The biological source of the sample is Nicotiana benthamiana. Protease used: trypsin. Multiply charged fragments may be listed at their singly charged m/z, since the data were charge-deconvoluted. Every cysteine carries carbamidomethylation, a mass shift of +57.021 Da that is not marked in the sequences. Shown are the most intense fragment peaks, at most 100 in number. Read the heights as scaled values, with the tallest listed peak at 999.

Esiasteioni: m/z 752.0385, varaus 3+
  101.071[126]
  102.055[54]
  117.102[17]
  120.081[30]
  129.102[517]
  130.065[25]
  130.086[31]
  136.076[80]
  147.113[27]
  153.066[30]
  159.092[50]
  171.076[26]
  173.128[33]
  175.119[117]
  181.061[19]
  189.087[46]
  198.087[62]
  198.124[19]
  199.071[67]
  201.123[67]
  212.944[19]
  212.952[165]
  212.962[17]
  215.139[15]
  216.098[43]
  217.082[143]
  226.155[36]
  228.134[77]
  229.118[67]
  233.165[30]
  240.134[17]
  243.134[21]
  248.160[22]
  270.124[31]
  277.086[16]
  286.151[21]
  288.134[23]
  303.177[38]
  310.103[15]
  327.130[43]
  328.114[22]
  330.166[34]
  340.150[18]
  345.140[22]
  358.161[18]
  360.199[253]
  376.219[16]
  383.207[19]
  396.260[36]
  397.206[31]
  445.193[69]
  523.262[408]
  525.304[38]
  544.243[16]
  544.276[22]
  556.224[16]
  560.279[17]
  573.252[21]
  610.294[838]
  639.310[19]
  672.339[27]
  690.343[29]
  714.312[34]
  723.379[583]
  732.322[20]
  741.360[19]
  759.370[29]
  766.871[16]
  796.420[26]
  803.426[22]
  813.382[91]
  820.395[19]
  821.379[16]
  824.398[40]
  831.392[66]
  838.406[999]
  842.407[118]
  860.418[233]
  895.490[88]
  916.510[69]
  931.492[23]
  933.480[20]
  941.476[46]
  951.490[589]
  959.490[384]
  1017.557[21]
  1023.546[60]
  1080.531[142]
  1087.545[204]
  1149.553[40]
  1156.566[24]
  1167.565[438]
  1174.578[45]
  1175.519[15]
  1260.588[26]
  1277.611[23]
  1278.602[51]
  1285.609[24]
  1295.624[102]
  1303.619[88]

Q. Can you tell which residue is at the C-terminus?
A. That is arginine (R).

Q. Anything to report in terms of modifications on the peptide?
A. Yes. Modification entry: oxidation on M6.

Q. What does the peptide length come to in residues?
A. A total of 20 residues.

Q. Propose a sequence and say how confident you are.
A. KPGLEM(ox)STVQSELDLSYGQR
Probability: 0.99
Other contenders: none found

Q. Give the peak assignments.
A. 101.071 -> immonium Q | 102.055 -> immonium E | 136.076 -> immonium Y | 171.076 -> ST-H2O internal | 173.128 -> TV-CO internal | 175.119 -> y1 | 189.087 -> ST internal | 198.087 -> QS-H2O internal | 199.071 -> SE-H2O internal | 201.123 -> TV internal | 215.139 -> LE-CO internal | 216.098 -> QS internal | 217.082 -> SE internal | 226.155 -> b2 | 228.134 -> VQ internal | 229.118 -> LD internal | 243.134 -> LE internal | 277.086 -> EM(ox) internal | 286.151 -> y2-NH3 | 303.177 -> y2 | 327.130 -> QSE-H2O internal | 330.166 -> SEL internal | 340.150 -> ELD-H2O internal | 345.140 -> QSE internal | 358.161 -> ELD internal | 360.199 -> y3 | 396.260 -> b4 | 397.206 -> PGLE internal | 445.193 -> SELD internal | 523.262 -> y4 | 525.304 -> b5 | 544.243 -> PGLEM(ox) internal | 544.276 -> b10 2+ | 610.294 -> y5 | 639.310 -> y11-H2O 2+ | 672.339 -> b6 | 723.379 -> y6 | 741.360 -> b7-H2O | 759.370 -> b7 | 796.420 -> b8-CH4SO | 820.395 -> y7-H2O | 821.379 -> y7-NH3 | 838.406 -> y7 | 842.407 -> b8-H2O | 860.418 -> b8 | 895.490 -> b9-CH4SO | 931.492 -> a9 | 933.480 -> y8-H2O | 941.476 -> b9-H2O | 951.490 -> y8 | 959.490 -> b9 | 1023.546 -> b10-CH4SO | 1080.531 -> y9 | 1087.545 -> b10 | 1149.553 -> y10-H2O | 1156.566 -> b11-H2O | 1167.565 -> y10 | 1174.578 -> b11 | 1277.611 -> y11-H2O | 1278.602 -> y11-NH3 | 1285.609 -> b12-H2O | 1295.624 -> y11 | 1303.619 -> b12

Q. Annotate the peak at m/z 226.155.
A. The ion b2 accounts for m/z 226.155: the first 2 residues (KP), charge 1+.

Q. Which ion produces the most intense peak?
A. The ion at m/z 838.406 is y7, corresponding to the last 7 residues (DLSYGQR), charge 1+.